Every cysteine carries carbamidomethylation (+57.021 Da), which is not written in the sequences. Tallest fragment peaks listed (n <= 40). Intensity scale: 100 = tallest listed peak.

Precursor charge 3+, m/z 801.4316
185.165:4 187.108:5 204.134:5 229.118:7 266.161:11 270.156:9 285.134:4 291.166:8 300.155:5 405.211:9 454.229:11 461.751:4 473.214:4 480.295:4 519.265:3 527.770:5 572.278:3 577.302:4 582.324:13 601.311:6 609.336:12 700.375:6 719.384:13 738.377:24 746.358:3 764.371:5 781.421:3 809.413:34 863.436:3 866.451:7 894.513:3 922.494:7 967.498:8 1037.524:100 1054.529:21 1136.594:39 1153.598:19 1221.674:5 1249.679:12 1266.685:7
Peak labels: y2 +GK (204.134), y3 +S (291.166), y4 +Y (454.229), y5 +K (582.324), y6 +H (719.384), y7 +F (866.451), y8 +T (967.498), y9 +S (1054.529), y9^2 (527.770), y10 +V (1153.598), y10^2 (577.302), y11 +I (1266.685), b2 +[Acetyl]-AR (270.156), b4 +PL (480.295), b5 +E (609.336), b6 +E (738.377), b7 +A (809.413), b7^2 (405.211), b8 +L (922.494), b8^2 (461.751), b9 +D (1037.524), b9^2 (519.265), b10 +V (1136.594), b11 +I (1249.679), y2-17 (187.108), a7 (781.421), a11 (1221.674), internal-LD (229.118), internal-HK (266.161), internal-FH (285.134), internal-ALD (300.155), internal-STFH (473.214)
Rank 1: [Acetyl]-ARPLEEALDVIVSTFHKYSGK
Confidence in the match: 99%
Elemental formula: C109H172N28O33
Monoisotopic mass: 2401.2642 Da
Mass error: +3.7 ppm
Backbone bonds with an ion: 17 of 20
Species: Mus musculus
Neutral mass: 2401.273 Da

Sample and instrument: The sample is from Mus musculus. Protease for the digest: trypsin. Source instrument: Q Exactive.